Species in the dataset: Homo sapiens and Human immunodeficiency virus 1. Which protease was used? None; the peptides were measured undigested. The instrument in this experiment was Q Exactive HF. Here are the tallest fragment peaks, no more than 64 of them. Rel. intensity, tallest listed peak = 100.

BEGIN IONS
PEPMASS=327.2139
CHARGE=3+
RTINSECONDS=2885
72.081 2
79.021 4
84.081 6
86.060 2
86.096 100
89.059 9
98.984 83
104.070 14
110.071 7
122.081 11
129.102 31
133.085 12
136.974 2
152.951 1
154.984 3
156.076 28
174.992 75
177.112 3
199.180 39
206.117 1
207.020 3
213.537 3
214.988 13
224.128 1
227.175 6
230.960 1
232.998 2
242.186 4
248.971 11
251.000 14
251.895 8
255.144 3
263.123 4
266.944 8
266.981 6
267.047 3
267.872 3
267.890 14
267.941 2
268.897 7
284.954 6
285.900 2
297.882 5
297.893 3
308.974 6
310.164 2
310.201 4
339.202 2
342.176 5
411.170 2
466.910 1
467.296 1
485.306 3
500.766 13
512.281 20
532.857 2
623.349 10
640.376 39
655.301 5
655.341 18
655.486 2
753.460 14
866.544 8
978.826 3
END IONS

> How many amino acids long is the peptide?
Residue count: 9.

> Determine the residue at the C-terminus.
Residue: histidine (H).

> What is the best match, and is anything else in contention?
LIIKGISVH - 99%

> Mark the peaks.
86.096 → Imm-L/I
640.376 → y6
199.180 → a2
156.076 → y1
512.281 → y5
753.460 → y7
623.349 → y6-NH3
866.544 → y8
110.071 → Imm-H
84.081 → Imm-K-NH3
227.175 → b2
342.176 → y3
255.144 → y2
72.081 → Imm-V

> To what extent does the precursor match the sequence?
Calc. m/z 327.2148, error -2.8 ppm.

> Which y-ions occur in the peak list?
y1, y2, y3, y5, y6, y7 and y8.

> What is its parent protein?
TAR DNA-binding protein 43 (TARDBP, Q13148, Homo sapiens), residues 248 to 256.

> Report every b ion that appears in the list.
b2.